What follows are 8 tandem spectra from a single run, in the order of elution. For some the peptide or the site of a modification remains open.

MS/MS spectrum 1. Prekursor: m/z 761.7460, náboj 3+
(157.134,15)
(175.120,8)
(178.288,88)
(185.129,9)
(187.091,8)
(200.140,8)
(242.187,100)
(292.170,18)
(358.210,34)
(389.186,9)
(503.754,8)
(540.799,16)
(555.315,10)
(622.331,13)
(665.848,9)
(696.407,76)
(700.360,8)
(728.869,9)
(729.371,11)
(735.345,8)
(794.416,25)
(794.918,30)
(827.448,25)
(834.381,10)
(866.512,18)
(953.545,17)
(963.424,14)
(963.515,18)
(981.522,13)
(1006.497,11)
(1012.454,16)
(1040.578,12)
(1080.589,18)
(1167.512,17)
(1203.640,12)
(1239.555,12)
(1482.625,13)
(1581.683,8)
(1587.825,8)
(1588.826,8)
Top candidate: VMRPITEPGVYSSGIPLQPNK, probability 0.90
Formula: C102H167N27O30S | Precursor mass error: +3.0 ppm | Taxon: Escherichia coli
Fragment annotation: 696.41 y6; 358.21 y3; 794.92 b15++ M+1; 827.45 b7; 794.42 b15++; 963.52 b18++; 1080.59 b10; 866.51 y8; 953.55 y9; 540.80 b10++; 622.33 b11++; 981.52 b9; 1203.64 y11; 1040.58 y10; 729.37 b14-H2O++ M+1; 665.85 b12++; 728.87 b14-H2O++; 1588.83 b15 M+1; 700.36 b13-H2O++; 1587.83 b15

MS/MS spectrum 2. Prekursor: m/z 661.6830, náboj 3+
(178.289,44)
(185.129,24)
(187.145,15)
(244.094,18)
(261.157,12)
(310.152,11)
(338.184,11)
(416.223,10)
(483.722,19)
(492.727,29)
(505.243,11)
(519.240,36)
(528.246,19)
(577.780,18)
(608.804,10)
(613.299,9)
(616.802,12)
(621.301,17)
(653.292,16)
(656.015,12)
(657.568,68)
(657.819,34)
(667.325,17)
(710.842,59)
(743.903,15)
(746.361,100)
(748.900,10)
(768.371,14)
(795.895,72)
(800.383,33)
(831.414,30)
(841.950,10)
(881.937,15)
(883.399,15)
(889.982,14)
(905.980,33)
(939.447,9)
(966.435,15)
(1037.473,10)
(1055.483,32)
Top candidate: ATGASVVLFDHALSPAQE[+14.0157]R, probability 0.20; ATGASVVLFD[+14.0157]HALSPAQER, probability 0.05; other, probability 0.75
The peaks do not settle the modification site.
Fragment annotation, assuming the first: 905.98 y17++; 656.02 prec-NH3+++; 841.95 y15++; 748.90 y13++

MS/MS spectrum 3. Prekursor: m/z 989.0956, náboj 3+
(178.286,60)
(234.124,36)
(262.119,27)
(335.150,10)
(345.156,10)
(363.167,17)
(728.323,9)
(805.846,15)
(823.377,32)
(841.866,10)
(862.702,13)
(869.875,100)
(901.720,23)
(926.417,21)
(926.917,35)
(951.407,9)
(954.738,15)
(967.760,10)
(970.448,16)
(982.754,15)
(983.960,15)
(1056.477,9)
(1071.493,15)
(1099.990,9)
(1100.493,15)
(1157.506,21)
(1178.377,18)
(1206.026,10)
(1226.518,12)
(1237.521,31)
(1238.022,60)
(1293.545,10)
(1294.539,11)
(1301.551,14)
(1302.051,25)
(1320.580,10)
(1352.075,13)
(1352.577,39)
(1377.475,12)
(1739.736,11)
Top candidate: NFTQC[+57.0215]DSM[+15.9949]LIGANC[+57.0215]GAHTFPYVEC[+57.0215]R at M+1, probability 0.99
Formula: C124H186N36O41S4 | Taxon: Escherichia coli
Fragment annotation: 869.88 y15++; 1238.02 y21++ M+1; 1352.58 y23++ M+1; 234.12 a2; 926.92 y16++ M+1; 823.38 y6; 1237.52 y21++; 262.12 b2; 1302.05 y22++ M+1; 901.72 y23+++; 926.42 y16++; 1157.51 y20++; 363.17 b3; 970.45 y7; 1071.49 y8; 805.85 y13++; 982.75 prec-H2O+++; 1100.49 y19++ M+1; 1301.55 y22++; 1352.08 y23++; 1226.52 b10; 335.15 y2; 345.16 b3-H2O; 1099.99 y19++; 1056.48 y18++

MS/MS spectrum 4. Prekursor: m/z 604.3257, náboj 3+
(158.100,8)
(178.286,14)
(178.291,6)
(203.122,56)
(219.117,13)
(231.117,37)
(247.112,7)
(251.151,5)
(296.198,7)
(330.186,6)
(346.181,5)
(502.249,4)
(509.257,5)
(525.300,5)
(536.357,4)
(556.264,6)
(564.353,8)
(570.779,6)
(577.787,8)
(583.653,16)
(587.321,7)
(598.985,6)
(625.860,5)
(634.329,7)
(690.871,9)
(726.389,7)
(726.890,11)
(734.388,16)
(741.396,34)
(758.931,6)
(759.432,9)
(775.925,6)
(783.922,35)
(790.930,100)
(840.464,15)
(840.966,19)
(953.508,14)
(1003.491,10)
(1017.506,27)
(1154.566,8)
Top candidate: unidentified

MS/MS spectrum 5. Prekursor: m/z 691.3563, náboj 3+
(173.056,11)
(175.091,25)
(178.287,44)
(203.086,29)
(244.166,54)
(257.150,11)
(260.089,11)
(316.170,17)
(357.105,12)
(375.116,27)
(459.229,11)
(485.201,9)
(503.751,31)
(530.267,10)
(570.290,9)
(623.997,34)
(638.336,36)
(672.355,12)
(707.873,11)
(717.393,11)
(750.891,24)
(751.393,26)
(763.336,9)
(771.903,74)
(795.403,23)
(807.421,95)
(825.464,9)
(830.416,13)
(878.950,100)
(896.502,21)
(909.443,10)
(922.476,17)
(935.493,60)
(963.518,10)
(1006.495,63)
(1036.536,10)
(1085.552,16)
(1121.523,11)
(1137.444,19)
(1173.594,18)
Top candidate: AMIE[+14.0157]AGAAAVHFEDQLASVK, probability 0.40; other, probability 0.60
Fragment annotation: 878.95 y17++; 807.42 y16++; 771.90 y15++; 935.49 y18++; 624.00 y18+++; 203.09 b2; 175.09 a2; 1173.59 y10; 316.17 b3; 672.36 y12++; 707.87 y13++; 257.15 int(IE[+14.0157]); 459.23 b4; 1036.54 b11; 530.27 b5

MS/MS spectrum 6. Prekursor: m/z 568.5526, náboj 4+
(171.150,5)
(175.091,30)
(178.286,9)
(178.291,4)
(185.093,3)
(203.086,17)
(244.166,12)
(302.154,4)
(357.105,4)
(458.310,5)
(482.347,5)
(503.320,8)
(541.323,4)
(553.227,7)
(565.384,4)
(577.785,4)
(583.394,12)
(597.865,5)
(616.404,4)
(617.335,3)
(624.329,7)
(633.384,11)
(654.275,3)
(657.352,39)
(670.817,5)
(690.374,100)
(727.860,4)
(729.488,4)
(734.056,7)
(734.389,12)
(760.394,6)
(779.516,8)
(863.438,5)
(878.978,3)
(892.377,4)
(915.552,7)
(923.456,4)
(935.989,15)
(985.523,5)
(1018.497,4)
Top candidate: AMVVDQFREHE[+14.0157]GEIITGVVK, probability 0.10; AMVVDQFRE[+14.0157]HEGEIITGVVK, probability 0.10; AMVVDQFR[+14.0157]EHEGEIITGVVK, probability 0.05; AMVVD[+14.0157]QFREHEGEIITGVVK, probability 0.05; other, probability 0.70
The peaks do not settle the modification site.
Fragment annotation, assuming the first: 690.37 y18+++; 657.35 y17+++; 175.09 a2; 203.09 b2; 935.99 y16++; 734.39 y19+++ M+1; 503.32 y5; 915.55 y9; 734.06 y19+++; 624.33 y16+++; 985.52 y17++; 616.40 y6; 729.49 y7; 302.15 b3

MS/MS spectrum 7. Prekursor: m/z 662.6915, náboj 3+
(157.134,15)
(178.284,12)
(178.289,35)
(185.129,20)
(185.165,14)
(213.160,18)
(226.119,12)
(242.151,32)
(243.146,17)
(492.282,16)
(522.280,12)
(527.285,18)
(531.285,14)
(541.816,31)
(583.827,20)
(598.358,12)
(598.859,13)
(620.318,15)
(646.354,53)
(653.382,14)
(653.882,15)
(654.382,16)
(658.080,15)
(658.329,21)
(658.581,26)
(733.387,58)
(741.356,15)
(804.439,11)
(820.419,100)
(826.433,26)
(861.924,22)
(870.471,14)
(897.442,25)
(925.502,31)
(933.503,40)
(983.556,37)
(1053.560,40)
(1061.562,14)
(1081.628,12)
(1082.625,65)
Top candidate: unknown

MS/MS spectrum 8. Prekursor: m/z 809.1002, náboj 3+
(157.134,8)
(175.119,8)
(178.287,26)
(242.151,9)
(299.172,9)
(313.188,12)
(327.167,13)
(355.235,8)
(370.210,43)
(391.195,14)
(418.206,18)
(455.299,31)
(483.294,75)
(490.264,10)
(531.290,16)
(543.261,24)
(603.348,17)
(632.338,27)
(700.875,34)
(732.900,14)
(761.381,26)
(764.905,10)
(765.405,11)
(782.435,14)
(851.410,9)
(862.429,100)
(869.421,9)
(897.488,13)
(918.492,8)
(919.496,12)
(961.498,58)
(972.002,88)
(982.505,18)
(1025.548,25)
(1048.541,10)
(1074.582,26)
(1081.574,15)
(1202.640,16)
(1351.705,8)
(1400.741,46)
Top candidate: AIQGLPMSVQPTQLVTETLNER, probability 0.99
Formula: C104H177N29O35S | Precursor mass error: +4.3 ppm | Taxon: Escherichia coli
Fragment annotation: 862.43 y7; 972.00 y17++; 483.29 b5; 961.50 y8; 1400.74 y12; 370.21 b4; 700.88 y12++; 455.30 a5; 632.34 y5; 761.38 y6; 1074.58 y9; 1025.55 b10; 543.26 int(PMSVQ); 418.21 y3; 1202.64 y10; 531.29 y4; 897.49 b9; 327.17 int(QPT); 313.19 b3; 765.41 y13++ M+1; 764.91 y13++; 1048.54 y19-NH3++; 299.17 int(IQG); 242.15 int(IQ); 1351.71 b13; 175.12 y1; 157.13 a2

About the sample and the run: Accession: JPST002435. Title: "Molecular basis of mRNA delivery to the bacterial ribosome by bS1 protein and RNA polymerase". Taxon: Escherichia coli. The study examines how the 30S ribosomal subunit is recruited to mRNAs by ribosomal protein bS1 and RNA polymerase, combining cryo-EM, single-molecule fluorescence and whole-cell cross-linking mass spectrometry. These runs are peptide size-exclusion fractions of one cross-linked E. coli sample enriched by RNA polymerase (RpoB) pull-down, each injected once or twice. The protease here was trypsin. Mass spectrometer Orbitrap Fusion Lumos, fragmentation HCD.